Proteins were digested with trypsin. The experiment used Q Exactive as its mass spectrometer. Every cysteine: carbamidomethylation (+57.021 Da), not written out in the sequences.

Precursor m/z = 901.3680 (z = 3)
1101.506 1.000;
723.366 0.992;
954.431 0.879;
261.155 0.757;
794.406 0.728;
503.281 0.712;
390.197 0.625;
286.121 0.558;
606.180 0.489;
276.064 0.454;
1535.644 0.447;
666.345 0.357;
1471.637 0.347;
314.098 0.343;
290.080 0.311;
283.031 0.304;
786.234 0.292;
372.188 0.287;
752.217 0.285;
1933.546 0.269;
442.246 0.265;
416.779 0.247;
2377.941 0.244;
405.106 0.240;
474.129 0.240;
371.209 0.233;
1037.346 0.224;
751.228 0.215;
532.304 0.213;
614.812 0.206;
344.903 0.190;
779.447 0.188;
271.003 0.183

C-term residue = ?
Lysine (K).

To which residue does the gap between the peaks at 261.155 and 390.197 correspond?
The gap amounts to 129.042; the matching residue is glutamate (E) at residue mass 129.043.

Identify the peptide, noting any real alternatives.
DCENSYPGMITDAM[Oxidation]FCAGYLEGGK, probability 95%

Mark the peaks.
1101.506 y10, 723.366 y7, 954.431 y9, 261.155 y3, 794.406 y8, 503.281 y5, 390.197 y4, 286.121 int PGM, 606.180 b5, 276.064 b2, 1535.644 y14, 666.345 y6, 290.080 int CE, 372.188 y4-H2O, 752.217 b6-NH3, 2377.941 b21-CH4SO, 405.106 b3, 751.228 b6-H2O

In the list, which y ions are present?
y3, y4, y5, y6, y7, y8, y9, y10 and y14.

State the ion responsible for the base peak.
The annotation at m/z 1101.506 is y10, which stands for the last 10 residues (FCAGYLEGGK), charge 1+.

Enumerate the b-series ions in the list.
b2, b3 and b5.